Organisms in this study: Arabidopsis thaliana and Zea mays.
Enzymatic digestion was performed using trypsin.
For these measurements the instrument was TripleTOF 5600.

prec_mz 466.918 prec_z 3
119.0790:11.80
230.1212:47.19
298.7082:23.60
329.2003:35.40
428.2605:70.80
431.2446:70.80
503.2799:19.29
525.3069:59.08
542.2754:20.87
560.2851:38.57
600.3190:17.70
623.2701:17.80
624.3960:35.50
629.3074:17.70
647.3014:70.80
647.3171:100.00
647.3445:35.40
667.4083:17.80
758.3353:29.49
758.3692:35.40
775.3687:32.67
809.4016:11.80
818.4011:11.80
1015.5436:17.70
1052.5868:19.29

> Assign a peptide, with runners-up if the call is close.
TQVVPVQSEGAQR
Match probability: 99%
Not ruled out: none in contention

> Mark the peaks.
647.3171 (y6) | 428.2605 (b4) | 431.2446 (y4) | 525.3069 (b5) | 230.1212 (b2) | 560.2851 (y5) | 624.3960 (b6) | 775.3687 (y7) | 758.3353 (y7-NH3) | 542.2754 (y5-H2O) | 1052.5868 (y10-H2O) | 629.3074 (y6-H2O)